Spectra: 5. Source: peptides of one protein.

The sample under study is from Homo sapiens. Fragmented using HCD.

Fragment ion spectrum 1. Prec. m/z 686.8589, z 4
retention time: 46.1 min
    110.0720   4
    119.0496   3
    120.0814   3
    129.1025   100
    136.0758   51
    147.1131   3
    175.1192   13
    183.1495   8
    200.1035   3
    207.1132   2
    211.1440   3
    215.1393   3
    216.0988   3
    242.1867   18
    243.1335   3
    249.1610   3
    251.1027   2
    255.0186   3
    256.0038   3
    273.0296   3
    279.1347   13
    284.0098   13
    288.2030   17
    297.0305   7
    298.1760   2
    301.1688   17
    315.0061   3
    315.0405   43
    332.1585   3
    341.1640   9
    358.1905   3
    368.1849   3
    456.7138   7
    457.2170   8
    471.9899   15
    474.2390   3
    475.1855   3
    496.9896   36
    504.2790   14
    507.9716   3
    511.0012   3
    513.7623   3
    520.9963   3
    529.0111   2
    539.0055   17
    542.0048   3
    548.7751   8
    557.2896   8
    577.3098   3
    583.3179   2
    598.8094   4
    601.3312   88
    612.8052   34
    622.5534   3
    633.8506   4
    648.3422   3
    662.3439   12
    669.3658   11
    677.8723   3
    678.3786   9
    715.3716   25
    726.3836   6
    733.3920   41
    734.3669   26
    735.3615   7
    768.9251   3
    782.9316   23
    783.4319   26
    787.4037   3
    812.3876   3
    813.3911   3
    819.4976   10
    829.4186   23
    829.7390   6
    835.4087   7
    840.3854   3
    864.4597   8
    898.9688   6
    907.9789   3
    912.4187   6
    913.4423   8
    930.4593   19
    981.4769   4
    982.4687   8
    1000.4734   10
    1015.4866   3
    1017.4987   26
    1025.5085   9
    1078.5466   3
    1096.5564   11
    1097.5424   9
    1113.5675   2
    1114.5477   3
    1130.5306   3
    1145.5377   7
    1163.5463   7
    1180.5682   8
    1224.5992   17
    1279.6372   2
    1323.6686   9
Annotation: y1 at 175.1192 | y2 at 288.2030 | y4 at 504.2790 | y5 at 601.3312 | y5++ at 301.1688 | y6 at 715.3716 | y6++ at 358.1905 | y7 at 829.4186 | y8 at 930.4593 | y9 at 1017.4987 | y10 at 1180.5682 | y11 at 1279.6372 | b2 at 242.1867 | b10++ at 577.3098 | b11++ at 633.8506 | b12++ at 669.3658 | b13++ at 733.3920 | b14++ at 782.9316 | b15++ at 864.4597 | b16++ at 907.9789 | y5-H2O at 583.3179 | y7-NH3 at 812.3876 | y8-NH3 at 913.4423 | y8-NH3++ at 457.2170 | y9-NH3 at 1000.4734 | y10-NH3 at 1163.5463 | y14-H2O++ at 787.4037 | b16-H2O++ at 898.9688 | PL-CO internal at 183.1495 | AQ internal at 200.1035 | PL internal at 211.1440 | EL-CO internal at 215.1393 | TN internal at 216.0988 | EL internal at 243.1335 | YS internal at 251.1027 | PLS internal at 298.1760 | immonium H at 110.0720 | immonium Y at 136.0758 | b14++ isotope at 783.4319 | y7-NH3 isotope at 813.3911
What it could be:
1. IKPLSNAYHELAQVYSTNNPSELR (confident, 99%)

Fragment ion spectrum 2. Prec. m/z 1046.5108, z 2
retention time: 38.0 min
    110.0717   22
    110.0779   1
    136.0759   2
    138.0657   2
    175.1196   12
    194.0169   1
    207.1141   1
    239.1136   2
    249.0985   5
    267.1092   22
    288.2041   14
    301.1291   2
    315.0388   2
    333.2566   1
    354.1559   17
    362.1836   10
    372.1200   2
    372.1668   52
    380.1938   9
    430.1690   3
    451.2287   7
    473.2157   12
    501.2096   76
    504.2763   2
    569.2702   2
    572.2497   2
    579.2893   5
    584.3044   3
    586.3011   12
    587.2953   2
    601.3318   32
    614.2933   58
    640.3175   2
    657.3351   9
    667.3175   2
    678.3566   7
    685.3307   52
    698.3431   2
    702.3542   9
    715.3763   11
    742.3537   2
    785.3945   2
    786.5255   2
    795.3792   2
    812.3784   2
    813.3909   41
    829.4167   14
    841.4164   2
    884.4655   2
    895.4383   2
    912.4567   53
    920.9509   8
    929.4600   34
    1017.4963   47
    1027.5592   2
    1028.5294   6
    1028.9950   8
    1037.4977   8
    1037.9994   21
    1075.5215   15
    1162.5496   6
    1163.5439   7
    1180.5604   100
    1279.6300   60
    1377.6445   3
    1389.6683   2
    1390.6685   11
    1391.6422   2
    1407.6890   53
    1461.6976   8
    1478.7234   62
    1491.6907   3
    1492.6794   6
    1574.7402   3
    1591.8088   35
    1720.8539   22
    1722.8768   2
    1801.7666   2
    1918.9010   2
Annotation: y1 at 175.1196 | y2 at 288.2041 | y4 at 504.2763 | y5 at 601.3318 | y6 at 715.3763 | y7 at 829.4167 | y9 at 1017.4963 | y10 at 1180.5604 | y11 at 1279.6300 | y11++ at 640.3175 | y12 at 1407.6890 | y13 at 1478.7234 | y14 at 1591.8088 | y15 at 1720.8539 | y16++ at 929.4600 | b3 at 372.1668 | b4 at 501.2096 | b5 at 614.2933 | b6 at 685.3307 | b7 at 813.3909 | b8 at 912.4567 | b9 at 1075.5215 | b10 at 1162.5496 | b12 at 1377.6445 | b13 at 1491.6907 | y5-NH3 at 584.3044 | y6-NH3 at 698.3431 | y10-NH3 at 1163.5439 | y12-H2O at 1389.6683 | y12-NH3 at 1390.6685 | y13-NH3 at 1461.6976 | y16-NH3++ at 920.9509 | b3-H2O at 354.1559 | b6-H2O at 667.3175 | b7-H2O at 795.3792 | b8-NH3 at 895.4383 | a2 at 207.1141 | a4 at 473.2157 | a5 at 586.3011 | a6 at 657.3351 | a7 at 785.3945 | a8 at 884.4655 | prec-H2O++ at 1037.4977 | prec-NH3++ at 1037.9994 | HE-CO internal at 239.1136 | HE-H2O internal at 249.0985 | HE internal at 267.1092 | YH internal at 301.1291 | HEL-H2O internal at 362.1836 | HEL internal at 380.1938 | YHE internal at 430.1690 | HELA internal at 451.2287 | immonium H at 110.0717 | immonium Y at 136.0759
What it could be:
1. AYHELAQVYSTNNPSELR (confident, 99%)

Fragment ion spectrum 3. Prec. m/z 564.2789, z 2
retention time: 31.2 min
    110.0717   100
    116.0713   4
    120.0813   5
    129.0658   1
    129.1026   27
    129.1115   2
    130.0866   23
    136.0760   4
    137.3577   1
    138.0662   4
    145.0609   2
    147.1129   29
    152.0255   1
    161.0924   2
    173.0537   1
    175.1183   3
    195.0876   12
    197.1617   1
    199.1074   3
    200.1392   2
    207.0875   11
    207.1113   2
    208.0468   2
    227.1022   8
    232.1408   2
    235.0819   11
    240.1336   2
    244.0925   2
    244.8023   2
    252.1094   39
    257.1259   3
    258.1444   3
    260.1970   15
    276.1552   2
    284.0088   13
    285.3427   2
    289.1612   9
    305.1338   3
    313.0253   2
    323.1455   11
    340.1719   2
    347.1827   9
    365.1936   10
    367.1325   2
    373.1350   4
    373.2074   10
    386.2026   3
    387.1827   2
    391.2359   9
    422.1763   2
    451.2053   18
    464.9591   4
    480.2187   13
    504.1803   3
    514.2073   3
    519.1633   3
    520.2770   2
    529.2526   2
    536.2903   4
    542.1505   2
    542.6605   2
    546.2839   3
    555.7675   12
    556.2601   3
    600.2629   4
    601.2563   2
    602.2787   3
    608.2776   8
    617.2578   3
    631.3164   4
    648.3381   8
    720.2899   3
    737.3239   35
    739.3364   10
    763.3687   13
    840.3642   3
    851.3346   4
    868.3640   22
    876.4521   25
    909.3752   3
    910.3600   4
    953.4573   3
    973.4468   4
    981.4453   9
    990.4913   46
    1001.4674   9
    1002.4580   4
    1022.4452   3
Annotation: y1 at 147.1129 | y2 at 260.1970 | y3 at 391.2359 | y4 at 520.2770 | y5 at 648.3381 | y6 at 763.3687 | y7 at 876.4521 | y8 at 990.4913 | b2 at 252.1094 | b3 at 365.1936 | b4 at 480.2187 | b5 at 608.2776 | b6 at 737.3239 | b7 at 868.3640 | b8 at 981.4453 | y1-H2O at 129.1026 | y1-NH3 at 130.0866 | y5-NH3 at 631.3164 | b2-NH3 at 235.0819 | b3-H2O at 347.1827 | b6-NH3 at 720.2899 | b7-NH3 at 851.3346 | a7 at 840.3642 | a8 at 953.4573 | prec-NH3++ at 555.7675 | DQ internal at 244.0925 | DQE internal at 373.1350 | immonium H at 110.0717
What it could be:
1. HNIDQEMLK (confident, 99%)

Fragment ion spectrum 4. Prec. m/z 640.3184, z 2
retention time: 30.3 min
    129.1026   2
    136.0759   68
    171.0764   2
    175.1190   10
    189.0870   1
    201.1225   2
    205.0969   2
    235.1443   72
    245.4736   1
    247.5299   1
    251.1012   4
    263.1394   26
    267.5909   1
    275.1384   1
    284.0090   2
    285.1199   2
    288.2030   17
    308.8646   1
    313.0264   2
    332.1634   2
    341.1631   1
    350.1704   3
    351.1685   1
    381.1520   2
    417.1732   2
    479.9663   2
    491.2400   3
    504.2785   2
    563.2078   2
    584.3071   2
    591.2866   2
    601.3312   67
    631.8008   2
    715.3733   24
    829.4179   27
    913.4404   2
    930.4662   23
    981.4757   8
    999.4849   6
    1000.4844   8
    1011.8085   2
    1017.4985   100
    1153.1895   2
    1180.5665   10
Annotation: y1 at 175.1190 | y2 at 288.2030 | y4 at 504.2785 | y5 at 601.3312 | y6 at 715.3733 | y7 at 829.4179 | y8 at 930.4662 | y9 at 1017.4985 | y10 at 1180.5665 | b2 at 263.1394 | b3 at 350.1704 | y5-NH3 at 584.3071 | y8-NH3 at 913.4404 | y9-H2O at 999.4849 | b3-H2O at 332.1634 | a2 at 235.1443 | prec-NH3++ at 631.8008 | ST-H2O internal at 171.0764 | ST internal at 189.0870 | YS internal at 251.1012 | STNN internal at 417.1732 | immonium Y at 136.0759
What it could be:
1. VYSTNNPSELR (confident, 99%)

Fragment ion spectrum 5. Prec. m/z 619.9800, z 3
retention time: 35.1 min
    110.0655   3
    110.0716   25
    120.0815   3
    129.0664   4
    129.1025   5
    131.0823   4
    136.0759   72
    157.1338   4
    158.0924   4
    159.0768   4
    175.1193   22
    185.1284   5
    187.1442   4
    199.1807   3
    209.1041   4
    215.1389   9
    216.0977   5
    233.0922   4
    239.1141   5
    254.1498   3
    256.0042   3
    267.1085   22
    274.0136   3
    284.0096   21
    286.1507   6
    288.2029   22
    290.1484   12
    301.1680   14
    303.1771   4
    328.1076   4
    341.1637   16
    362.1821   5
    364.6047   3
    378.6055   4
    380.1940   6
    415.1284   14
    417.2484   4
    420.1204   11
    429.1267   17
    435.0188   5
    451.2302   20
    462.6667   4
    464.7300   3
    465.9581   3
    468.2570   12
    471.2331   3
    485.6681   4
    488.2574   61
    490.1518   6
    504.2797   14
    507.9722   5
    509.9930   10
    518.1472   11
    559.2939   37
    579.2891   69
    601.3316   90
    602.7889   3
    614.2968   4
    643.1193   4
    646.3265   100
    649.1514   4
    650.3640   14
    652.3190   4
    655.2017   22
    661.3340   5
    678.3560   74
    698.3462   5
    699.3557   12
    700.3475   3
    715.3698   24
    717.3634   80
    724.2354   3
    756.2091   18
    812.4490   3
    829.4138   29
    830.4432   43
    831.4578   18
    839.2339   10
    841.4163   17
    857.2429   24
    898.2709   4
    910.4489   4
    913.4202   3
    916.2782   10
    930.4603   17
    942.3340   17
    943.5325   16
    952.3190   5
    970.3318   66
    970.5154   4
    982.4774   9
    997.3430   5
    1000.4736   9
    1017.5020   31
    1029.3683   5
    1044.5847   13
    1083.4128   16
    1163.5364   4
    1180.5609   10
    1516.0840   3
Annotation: y1 at 175.1193 | y2 at 288.2029 | y3 at 417.2484 | y4 at 504.2797 | y5 at 601.3316 | y5++ at 301.1680 | y6 at 715.3698 | y7 at 829.4138 | y8 at 930.4603 | y9 at 1017.5020 | y10 at 1180.5609 | b2 at 267.1085 | b3 at 380.1940 | b4 at 451.2302 | b5 at 579.2891 | b5++ at 290.1484 | b6 at 678.3560 | b7 at 841.4163 | b8++ at 464.7300 | y1-NH3 at 158.0924 | y6-NH3 at 698.3462 | y9-NH3 at 1000.4736 | y10-NH3 at 1163.5364 | b3-H2O at 362.1821 | b6-NH3 at 661.3340 | b8-H2O at 910.4489 | a2 at 239.1141 | a6 at 650.3640 | prec-NH3+++ at 614.2968 | LA-CO internal at 157.1338 | LA internal at 185.1284 | TN internal at 216.0977 | immonium H at 110.0716 | immonium Y at 136.0759
What it could be:
1. HELAQVYSTNNPSELR (fairly confident, 90%)

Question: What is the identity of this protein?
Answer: COP9 signalosome complex subunit 3 (COPS3, Q9UNS2).

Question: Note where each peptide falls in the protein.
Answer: IKPLSNAYHELAQVYSTNNPSELR (253-276), AYHELAQVYSTNNPSELR (259-276), HELAQVYSTNNPSELR (261-276), VYSTNNPSELR (266-276), HNIDQEMLK (374-382).

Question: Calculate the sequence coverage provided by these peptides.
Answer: 33 of 423 residues; coverage 8%.